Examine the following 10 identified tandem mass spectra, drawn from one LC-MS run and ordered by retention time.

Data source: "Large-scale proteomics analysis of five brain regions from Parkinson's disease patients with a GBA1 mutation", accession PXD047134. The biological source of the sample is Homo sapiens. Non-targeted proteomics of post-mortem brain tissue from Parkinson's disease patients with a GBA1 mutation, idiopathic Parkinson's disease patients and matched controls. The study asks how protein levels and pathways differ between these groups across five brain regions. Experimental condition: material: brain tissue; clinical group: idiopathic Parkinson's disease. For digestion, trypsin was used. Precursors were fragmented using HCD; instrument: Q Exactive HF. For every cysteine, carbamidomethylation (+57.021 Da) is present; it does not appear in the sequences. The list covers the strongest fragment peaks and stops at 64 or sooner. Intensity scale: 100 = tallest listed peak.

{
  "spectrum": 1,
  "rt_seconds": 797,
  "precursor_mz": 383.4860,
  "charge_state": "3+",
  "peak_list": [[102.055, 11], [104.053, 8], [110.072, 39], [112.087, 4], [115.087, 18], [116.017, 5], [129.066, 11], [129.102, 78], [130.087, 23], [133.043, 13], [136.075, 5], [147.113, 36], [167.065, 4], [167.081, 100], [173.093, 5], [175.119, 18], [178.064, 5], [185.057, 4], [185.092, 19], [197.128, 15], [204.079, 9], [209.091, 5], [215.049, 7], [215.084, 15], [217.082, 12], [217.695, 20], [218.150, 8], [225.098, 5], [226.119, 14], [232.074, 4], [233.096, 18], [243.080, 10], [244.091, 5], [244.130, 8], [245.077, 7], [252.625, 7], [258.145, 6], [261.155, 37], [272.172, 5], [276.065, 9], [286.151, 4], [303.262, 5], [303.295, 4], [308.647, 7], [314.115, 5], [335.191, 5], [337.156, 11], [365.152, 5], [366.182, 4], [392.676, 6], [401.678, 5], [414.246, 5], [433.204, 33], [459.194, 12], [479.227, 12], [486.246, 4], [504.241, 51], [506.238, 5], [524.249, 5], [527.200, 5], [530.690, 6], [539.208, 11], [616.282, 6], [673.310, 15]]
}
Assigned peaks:
y1 +K	147.113
y2 +A	218.150
y4 +CT	479.227
y5 +H	616.282
y5²⁺	308.647
y6 +G	673.310
y6²⁺	337.156
y7²⁺ +E	401.678
y8²⁺ +D	459.194
y9²⁺ +C	539.208
b2 +AC	232.074
y1-H2O	129.102
y1-NH3	130.087
y7-H2O²⁺	392.676
y9-NH3²⁺	530.690
a2	204.079
immonium E	102.055
immonium H	110.072
immonium C(cam)	133.043
Candidates, best first:
1. ACDEGHCTAK [confident, 99%]
Calculated monoisotopic mass: 1147.4386 Da
Precursor mass error: -2.1 ppm
Share of listed intensity explained: 36%

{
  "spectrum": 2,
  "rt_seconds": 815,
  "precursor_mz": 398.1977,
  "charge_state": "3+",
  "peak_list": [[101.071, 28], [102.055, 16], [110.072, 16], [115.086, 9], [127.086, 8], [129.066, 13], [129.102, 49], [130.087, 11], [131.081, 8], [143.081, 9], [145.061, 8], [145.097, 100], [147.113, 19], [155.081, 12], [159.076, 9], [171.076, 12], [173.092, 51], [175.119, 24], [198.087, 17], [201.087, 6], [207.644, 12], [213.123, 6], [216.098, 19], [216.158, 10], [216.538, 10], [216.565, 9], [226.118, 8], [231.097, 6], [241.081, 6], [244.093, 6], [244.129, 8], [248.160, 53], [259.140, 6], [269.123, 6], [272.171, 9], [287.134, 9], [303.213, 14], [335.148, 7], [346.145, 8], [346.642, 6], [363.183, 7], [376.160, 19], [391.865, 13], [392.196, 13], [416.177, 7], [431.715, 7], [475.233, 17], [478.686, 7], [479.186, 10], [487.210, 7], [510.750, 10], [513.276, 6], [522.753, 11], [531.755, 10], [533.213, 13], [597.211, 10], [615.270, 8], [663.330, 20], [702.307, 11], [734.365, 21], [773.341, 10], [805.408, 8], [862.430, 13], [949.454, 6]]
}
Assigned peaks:
y1 +K	147.113
y2 +T	248.160
y3 +D	363.183
y6 +GDK	663.330
y7 +A	734.365
y8 +A	805.408
y9 +G	862.430
y9²⁺	431.715
y10 +S	949.454
y10²⁺	475.233
y11²⁺ +A	510.750
b2 +TA	173.092
b3 +A	244.129
b9	702.307
y1-H2O	129.102
y1-NH3	130.087
b2-H2O	155.081
b3-H2O	226.118
a2	145.097
precursor-H2O³⁺	392.196
internal GA-CO	101.071
internal AA-CO	115.086
internal GA	129.066
internal AS-CO	131.081
internal AA	143.081
internal SG	145.061
internal AS	159.076
internal ASG-H2O	198.087
internal ASG	216.098
internal AGD	244.093
internal AASG	287.134
internal GDKD	416.177
Candidates, best first:
1. TAASGAAGDKDTK [confident, 99%]
Calculated monoisotopic mass: 1191.5731 Da
Precursor mass error: -1.6 ppm
Share of listed intensity explained: 65%

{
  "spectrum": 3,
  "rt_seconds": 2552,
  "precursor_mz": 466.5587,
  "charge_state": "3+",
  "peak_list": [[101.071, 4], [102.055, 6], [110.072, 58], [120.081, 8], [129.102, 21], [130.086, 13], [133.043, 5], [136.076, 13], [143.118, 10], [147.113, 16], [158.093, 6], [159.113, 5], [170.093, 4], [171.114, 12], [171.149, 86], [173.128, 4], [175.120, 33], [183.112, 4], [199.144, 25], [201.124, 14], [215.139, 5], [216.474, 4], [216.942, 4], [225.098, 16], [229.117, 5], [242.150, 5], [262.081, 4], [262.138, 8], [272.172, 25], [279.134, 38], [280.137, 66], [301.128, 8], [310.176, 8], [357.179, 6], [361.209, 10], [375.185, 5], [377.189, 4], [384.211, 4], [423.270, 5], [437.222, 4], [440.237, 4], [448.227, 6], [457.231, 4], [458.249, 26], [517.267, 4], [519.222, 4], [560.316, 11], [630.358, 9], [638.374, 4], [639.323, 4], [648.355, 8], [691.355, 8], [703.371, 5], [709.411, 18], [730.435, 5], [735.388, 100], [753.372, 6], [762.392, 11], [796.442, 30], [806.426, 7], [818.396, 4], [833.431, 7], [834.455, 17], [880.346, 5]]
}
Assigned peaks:
y1 +R	175.120
y3 +HQ	440.237
y5 +AQ	639.323
y6 +N	753.372
y6²⁺	377.189
y1-NH3	158.093
a1	133.043
a2	262.081
immonium Q	101.071
immonium E	102.055
immonium H	110.072
Candidates, best first:
1. CEELLNAQHQR [probable, 90%]
Calculated monoisotopic mass: 1396.6517 Da
Precursor mass error: +1.8 ppm
Share of listed intensity explained: 15%
Likely co-fragmented peptide: VVSSSIVDK/2 at m/z 467.27, with y1 147.113, b2 199.144, y2 262.138, y3 361.209, y6 648.355, y7 735.388, y8 834.455

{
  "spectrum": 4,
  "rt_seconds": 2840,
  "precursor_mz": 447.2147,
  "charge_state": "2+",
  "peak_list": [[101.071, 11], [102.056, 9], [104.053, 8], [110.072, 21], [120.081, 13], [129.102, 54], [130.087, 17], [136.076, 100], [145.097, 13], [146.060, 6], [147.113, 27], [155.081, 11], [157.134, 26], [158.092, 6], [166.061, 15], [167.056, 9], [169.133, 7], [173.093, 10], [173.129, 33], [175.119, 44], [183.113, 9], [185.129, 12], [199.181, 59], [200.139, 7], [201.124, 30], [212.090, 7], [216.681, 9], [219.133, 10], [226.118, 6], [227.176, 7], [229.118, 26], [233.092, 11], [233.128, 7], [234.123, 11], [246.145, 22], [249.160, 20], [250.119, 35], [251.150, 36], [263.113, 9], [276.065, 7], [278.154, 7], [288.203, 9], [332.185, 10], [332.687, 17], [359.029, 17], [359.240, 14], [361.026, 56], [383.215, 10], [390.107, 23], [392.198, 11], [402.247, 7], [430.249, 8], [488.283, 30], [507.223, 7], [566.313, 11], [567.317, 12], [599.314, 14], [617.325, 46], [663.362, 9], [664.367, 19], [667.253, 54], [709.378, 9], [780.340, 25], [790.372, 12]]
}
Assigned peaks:
y1 +K	147.113
y2 +M	278.154
y3 +N	392.198
y4 +D	507.223
y5 +C	667.253
y6 +L	780.340
b2 +LL	227.176
y1-H2O	129.102
y1-NH3	130.087
a2	199.181
immonium M	104.053
Candidates, best first:
1. LLCDNMK [confident, 99%]
Calculated monoisotopic mass: 892.4147 Da
Precursor mass error: +0.2 ppm
Share of listed intensity explained: 23%

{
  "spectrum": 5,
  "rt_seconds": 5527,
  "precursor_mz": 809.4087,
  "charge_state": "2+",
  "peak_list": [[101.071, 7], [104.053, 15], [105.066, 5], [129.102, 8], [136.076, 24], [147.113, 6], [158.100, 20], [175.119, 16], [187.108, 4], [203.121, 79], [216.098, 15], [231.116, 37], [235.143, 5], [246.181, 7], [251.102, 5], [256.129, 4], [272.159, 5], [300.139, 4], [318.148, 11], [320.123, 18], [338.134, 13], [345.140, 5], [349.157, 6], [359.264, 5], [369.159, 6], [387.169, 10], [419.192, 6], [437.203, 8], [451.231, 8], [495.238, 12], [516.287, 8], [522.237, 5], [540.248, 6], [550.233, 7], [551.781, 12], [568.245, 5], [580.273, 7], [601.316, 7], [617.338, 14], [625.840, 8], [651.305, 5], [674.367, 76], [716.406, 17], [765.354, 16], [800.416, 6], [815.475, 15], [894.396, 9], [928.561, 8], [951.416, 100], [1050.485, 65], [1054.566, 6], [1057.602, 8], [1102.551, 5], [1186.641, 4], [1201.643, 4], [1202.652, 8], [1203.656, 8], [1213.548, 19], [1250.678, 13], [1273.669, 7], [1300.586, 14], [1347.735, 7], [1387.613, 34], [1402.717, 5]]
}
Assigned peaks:
y1 +R	175.119
y6	516.287
y7 +T	617.338
y8 +V	716.406
y9 +V	815.475
y10 +L	928.561
y11 +E	1057.602
y12 +E	1186.641
y13 +S	1273.669
y14 +E	1402.717
b2 +SQ	216.098
b3 +E	345.140
immonium Q	101.071
Candidates, best first:
1. SQESEELVVTGGGGLR [probable, 90%]
Calculated monoisotopic mass: 1616.8006 Da
Precursor mass error: +1.4 ppm
Share of listed intensity explained: 14%
Likely co-fragmented peptide: MVSSYVGENAEFER/2 at m/z 809.36, with b2 231.116, b3 318.148, y3 451.231, b5 568.245, y4 580.273, y5 651.305, y6 765.354, y7 894.396, y8 951.416, y9 1050.485, y10 1213.548, y11 1300.586, y12 1387.613

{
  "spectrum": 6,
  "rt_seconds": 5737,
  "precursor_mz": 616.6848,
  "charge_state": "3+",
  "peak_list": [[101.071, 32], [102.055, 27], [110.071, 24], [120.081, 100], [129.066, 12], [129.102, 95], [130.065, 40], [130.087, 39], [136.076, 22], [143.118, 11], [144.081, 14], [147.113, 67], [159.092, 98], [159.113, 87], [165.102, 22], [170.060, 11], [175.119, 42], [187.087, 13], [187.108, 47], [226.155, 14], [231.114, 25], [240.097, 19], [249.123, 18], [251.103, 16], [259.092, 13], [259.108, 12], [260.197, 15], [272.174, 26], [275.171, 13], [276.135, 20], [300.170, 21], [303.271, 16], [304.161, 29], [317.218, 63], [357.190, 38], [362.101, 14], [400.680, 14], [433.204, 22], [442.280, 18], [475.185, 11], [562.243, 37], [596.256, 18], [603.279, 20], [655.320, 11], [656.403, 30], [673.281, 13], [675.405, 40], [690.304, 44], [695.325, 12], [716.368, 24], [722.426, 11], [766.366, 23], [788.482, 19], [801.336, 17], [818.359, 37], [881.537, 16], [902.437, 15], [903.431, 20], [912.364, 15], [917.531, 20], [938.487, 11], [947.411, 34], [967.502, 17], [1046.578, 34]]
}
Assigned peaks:
y1 +K	147.113
y2 +I	260.197
y6	656.403
y8 +PK	881.537
b2 +FQ	276.135
b5 +EHI	655.320
b8 +IQA	967.502
y1-H2O	129.102
y1-NH3	130.087
b2-NH3	259.108
immonium Q	101.071
immonium E	102.055
immonium H	110.071
immonium F	120.081
Candidates, best first:
1. FQEHIIQAPKPVEAIK [probable, 90%]
Calculated monoisotopic mass: 1847.0305 Da
Precursor mass error: +1.1 ppm
Share of listed intensity explained: 28%

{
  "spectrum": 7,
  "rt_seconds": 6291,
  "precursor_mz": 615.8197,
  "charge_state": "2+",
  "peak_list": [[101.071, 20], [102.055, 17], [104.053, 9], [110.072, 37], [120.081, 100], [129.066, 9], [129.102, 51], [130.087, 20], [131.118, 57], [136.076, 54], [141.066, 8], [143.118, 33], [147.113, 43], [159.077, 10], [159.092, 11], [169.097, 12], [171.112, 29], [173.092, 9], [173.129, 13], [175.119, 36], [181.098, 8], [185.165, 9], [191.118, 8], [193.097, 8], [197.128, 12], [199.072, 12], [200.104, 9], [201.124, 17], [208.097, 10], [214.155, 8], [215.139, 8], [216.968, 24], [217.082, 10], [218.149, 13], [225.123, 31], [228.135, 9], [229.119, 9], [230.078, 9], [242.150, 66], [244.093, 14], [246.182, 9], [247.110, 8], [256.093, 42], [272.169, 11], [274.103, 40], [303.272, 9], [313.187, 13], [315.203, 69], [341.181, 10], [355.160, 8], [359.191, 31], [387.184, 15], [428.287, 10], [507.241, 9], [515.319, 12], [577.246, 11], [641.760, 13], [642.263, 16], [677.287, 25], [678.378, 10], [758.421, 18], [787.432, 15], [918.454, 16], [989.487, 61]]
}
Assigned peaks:
y1 +K	147.113
y2 +A	218.149
y3 +P	315.203
y4 +L	428.287
y5 +S	515.319
y7 +GW	758.421
y8 +C	918.454
y9 +A	989.487
b2 +LQ	242.150
b3 +A	313.187
y1-H2O	129.102
y1-NH3	130.087
y2-NH3	201.124
b2-NH3	225.123
a2	214.155
immonium Q	101.071
immonium W	159.092
Candidates, best first:
1. LQACGWSLPAK [confident, 99%]
Calculated monoisotopic mass: 1229.6227 Da
Precursor mass error: +1.8 ppm
Share of listed intensity explained: 35%

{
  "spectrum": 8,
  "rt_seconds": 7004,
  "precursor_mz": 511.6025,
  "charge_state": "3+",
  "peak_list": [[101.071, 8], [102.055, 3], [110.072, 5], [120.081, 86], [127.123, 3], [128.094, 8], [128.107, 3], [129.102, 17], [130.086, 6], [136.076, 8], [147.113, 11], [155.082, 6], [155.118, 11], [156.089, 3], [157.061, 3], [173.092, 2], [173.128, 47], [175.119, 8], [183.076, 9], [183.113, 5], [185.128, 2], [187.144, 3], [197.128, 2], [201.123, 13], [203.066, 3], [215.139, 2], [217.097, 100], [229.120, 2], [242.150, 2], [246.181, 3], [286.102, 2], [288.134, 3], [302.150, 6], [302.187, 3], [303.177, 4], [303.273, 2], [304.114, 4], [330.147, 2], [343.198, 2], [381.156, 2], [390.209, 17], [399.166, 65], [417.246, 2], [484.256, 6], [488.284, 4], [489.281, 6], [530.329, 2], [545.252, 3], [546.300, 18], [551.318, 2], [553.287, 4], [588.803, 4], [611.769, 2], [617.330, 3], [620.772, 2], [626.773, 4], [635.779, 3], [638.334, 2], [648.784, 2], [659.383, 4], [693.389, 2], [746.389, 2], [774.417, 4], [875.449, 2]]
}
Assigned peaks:
y1 +R	175.119
y3 +GA	303.177
y4 +S	390.209
y5 +V	489.281
y6 +G	546.300
y7 +L	659.383
y8 +D	774.417
y9 +T	875.449
b2 +SD	203.066
b3 +T	304.114
b5 +LQ	545.252
b3-H2O	286.102
immonium Q	101.071
Candidates, best first:
1. SDTLQITDLGVSGAR [probable, 90%]
Calculated monoisotopic mass: 1531.7842 Da
Precursor mass error: +1.0 ppm
Share of listed intensity explained: 15%

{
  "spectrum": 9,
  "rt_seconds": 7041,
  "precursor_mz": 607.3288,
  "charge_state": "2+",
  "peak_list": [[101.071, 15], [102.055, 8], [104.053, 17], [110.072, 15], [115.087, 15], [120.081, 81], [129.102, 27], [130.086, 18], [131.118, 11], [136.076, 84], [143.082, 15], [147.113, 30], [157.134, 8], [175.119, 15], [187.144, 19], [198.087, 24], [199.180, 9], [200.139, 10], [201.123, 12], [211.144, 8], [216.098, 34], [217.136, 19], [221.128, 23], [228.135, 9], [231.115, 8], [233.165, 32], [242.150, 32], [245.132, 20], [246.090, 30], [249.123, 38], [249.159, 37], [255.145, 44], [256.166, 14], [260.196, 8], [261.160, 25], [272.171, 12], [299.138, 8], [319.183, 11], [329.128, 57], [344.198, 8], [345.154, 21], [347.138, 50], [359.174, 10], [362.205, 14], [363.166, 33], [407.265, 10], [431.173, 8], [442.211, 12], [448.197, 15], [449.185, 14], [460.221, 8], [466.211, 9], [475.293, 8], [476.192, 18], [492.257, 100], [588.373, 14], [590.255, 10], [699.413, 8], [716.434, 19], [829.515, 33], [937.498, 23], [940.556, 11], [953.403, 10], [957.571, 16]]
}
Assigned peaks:
y1 +K	147.113
y2 +L	260.196
y3 +F	407.265
y8	937.498
y1-H2O	129.102
y1-NH3	130.086
b5-NH3	590.255
a2	249.159
immonium F	120.081
immonium Y	136.076
Candidates, best first:
1. LYTNDSIFLK [probable, 90%]
Calculated monoisotopic mass: 1212.6390 Da
Precursor mass error: +3.3 ppm
Share of listed intensity explained: 24%

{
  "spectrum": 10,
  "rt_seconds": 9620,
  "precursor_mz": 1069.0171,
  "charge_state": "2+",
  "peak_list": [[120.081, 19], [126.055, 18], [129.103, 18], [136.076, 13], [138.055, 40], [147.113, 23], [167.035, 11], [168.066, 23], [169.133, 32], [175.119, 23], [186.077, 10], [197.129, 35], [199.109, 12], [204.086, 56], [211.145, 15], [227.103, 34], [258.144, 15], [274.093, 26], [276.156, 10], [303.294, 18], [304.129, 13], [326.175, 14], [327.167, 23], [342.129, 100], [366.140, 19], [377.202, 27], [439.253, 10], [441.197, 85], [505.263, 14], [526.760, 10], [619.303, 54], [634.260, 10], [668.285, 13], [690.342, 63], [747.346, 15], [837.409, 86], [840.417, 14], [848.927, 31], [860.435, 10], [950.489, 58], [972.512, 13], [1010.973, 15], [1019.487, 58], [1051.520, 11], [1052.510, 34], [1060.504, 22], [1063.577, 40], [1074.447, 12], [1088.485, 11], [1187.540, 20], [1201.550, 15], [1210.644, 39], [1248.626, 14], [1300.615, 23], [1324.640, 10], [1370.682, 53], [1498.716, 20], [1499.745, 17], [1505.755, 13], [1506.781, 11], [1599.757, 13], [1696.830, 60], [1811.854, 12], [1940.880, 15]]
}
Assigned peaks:
y1 +K	147.113
y2 +E	276.156
y3 +T	377.202
y4 +Q	505.263
y5 +N	619.303
y6 +A	690.342
y7 +F	837.409
y8 +L	950.489
y9 +L	1063.577
y10 +F	1210.644
y11 +C	1370.682
y12 +Q	1498.716
y13 +T	1599.757
y14 +P	1696.830
y14²⁺	848.927
y15 +D	1811.854
y16 +E	1940.880
y17²⁺ +P	1019.487
b2 +VP	197.129
b3 +E	326.175
b4 +D	441.197
b9	1074.447
b10 +L	1187.540
b11 +L	1300.615
y1-H2O	129.103
y2-H2O	258.144
y14-NH3²⁺	840.417
y17-NH3²⁺	1010.973
a2	169.133
precursor-NH3²⁺	1060.504
internal PT	199.109
internal PE	227.103
internal PTQ	327.167
internal PED	342.129
internal PTQCF	634.260
internal PEDPTQ	668.285
internal PTQCFL	747.346
immonium F	120.081
Candidates, best first:
1. VPEDPTQCFLLFANQTEK [confident, 99%]
Calculated monoisotopic mass: 2136.0198 Da
Precursor mass error: -0.1 ppm
Share of listed intensity explained: 72%